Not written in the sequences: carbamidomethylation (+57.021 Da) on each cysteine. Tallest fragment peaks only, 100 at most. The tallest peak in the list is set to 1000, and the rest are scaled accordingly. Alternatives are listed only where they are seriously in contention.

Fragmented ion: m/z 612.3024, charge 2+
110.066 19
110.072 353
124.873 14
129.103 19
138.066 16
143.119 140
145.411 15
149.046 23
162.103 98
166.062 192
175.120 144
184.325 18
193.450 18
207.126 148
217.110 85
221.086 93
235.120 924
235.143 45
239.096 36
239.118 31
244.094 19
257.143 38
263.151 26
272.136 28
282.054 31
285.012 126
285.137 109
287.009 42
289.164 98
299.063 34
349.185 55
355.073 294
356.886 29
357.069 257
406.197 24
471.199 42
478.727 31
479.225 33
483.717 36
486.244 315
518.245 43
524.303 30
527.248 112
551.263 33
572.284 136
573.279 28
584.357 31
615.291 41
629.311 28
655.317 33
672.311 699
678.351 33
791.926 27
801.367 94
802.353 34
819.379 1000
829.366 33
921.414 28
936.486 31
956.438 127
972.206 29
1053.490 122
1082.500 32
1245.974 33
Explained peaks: {"imm(H)": 110.07, "a(2)": 143.12, "y(1)": 175.12, "internal PH-CO": 207.13, "internal PH": 235.12, "internal HF-CO": 257.14, "internal HF": 285.14, "y(3)": 349.19, "internal HFGE": 471.20, "y(8)++": 478.73, "y(8)++ 13C": 479.23, "y(4)": 486.24, "y(9)-H2O++": 518.25, "y(9)++": 527.25, "y(5)": 615.29, "y(6)": 672.31, "y(7)-H2O": 801.37, "y(7)-NH3": 802.35, "y(7)": 819.38, "y(8)": 956.44, "y(9)": 1053.49}
Candidate: GLPHFGEHSSR (99%)
Elemental formula: C53H78N18O16; Calculated mass: 1222.5843 Da; Mass error: +4.8 ppm; Intensity explained: 66%; Bonds covered: 8 of 10; Protein: DNA-directed DNA/RNA polymerase mu (POLM, Q9NP87); Protein positions: 201-211; Organism: Homo sapiens

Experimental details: Material from Homo sapiens was analysed. Fragmentation was done with HCD.